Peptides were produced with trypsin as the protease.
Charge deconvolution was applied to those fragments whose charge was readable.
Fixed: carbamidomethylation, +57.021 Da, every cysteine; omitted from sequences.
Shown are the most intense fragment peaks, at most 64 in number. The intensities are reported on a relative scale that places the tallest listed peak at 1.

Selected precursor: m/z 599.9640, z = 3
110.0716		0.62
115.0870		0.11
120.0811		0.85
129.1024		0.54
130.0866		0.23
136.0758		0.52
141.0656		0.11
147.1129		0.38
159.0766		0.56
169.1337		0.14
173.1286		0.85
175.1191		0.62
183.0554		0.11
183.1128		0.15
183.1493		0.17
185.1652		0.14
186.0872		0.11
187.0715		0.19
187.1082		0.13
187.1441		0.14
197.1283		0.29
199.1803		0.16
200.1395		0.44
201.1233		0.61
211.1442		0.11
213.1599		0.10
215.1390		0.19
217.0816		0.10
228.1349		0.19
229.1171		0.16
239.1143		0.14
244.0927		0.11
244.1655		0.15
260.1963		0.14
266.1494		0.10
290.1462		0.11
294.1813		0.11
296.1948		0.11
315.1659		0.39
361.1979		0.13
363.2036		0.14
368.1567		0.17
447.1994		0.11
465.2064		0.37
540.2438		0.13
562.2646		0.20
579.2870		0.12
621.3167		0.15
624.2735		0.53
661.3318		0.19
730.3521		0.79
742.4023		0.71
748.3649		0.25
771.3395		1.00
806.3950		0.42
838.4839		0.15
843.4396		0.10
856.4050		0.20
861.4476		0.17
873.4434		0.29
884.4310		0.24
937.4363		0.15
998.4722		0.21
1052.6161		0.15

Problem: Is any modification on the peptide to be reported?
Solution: Yes. Modification list: oxidation on M13.

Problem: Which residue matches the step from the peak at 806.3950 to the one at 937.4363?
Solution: The gap is 131.0413, which matches methionine (M), residue mass 131.0405.

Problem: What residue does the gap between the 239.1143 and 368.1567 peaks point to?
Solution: The spacing comes out at 129.0424. That corresponds to glutamate (E), residue mass 129.0426.

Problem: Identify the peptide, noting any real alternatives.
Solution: HTEPPVSLMGQLM[Oxidation]WR [99%]

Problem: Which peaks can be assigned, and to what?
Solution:
175.1191  y1
361.1979  y2
621.3167  y4
806.3950  y6
937.4363  y7
239.1143  b2
368.1567  b3
465.2064  b4
562.2646  b5
661.3318  b6
748.3649  b7
861.4476  b8
742.4023  y6-CH4SO
873.4434  y7-CH4SO
447.1994  b4-H2O
730.3521  b7-H2O
843.4396  b8-H2O
294.1813  int(PPV)
110.0716  Imm-H

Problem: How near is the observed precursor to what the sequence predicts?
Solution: The error is 0.0 ppm, given a calculated m/z of 599.9640.

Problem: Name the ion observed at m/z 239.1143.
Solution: The peak at m/z 239.1143 is assigned to b2, which represents the first 2 residues (HT), charge 1+.

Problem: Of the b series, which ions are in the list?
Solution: b2, b3, b4, b5, b6, b7 and b8.

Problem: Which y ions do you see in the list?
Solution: y1, y2, y4, y6 and y7.